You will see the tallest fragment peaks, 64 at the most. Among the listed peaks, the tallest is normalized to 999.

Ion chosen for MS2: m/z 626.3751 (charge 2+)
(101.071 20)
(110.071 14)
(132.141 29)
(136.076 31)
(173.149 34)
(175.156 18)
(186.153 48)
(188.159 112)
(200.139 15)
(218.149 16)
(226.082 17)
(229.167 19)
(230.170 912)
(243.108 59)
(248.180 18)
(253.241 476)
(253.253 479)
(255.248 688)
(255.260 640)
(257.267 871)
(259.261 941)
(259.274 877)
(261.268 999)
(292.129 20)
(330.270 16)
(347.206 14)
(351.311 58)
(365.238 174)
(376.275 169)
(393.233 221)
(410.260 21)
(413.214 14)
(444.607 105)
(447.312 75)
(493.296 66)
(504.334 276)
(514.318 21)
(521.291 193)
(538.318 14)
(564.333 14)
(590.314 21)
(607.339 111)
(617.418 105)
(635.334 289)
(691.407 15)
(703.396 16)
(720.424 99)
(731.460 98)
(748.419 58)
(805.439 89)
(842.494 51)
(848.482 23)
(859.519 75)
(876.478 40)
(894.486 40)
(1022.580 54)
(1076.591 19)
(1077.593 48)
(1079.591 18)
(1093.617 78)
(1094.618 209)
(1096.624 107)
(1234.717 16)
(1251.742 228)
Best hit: [+229.1629]-YQNIGAK[+229.1629]
Estimated probability: 0.99
Modified residues: a TMT 6/10/11-plex tag on the N-terminus and a TMT 6/10/11-plex tag on K7 | Molecular formula: C51[13C]8H96N12[15N]2O15 | Theoretical neutral mass: 1250.7389 Da | Precursor error: -2.6 ppm | Source protein: Chaperonin GroEL (MGAL_10B065034, A0A8B6GSX9) | Residues: 88-94 | Neutral mass: 1250.736 Da | Residues whose order the peaks leave open: none
Matched peaks:
101.07  Q immonium
136.08  Y immonium
230.17  whole tag
365.24  a1
376.28  y1
393.23  b1
447.31  y2
493.30  a2
504.33  y3
521.29  b2
607.34  a3
617.42  y4
635.33  b3
720.42  a4
731.46  y5
748.42  b4
805.44  b5
842.49  y6-NH3
848.48  a6
859.52  y6
876.48  b6
1251.74  prec

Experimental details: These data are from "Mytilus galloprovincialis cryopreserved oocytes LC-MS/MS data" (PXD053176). The sample was taken from Mytilus galloprovincialis. The study tests how two cryoprotectants, dimethyl sulfoxide and ethylene glycol, affect Mediterranean mussel oocytes, either alone with flash freezing or followed by monitored slow freezing, against seawater controls. Oocytes from four females were split into five treatments. The 20 samples were TMT-labelled and pooled, so each run holds a mix of conditions. The sample: material: oocytes; multiplexed conditions: seawater control, DMSO 1.5 M, ethylene glycol 1.5 M, each cryoprotectant with flash freezing or monitored slow freezing; fraction: 5. Cleaved with trypsin. Acquisition instrument: LTQ Orbitrap Elite.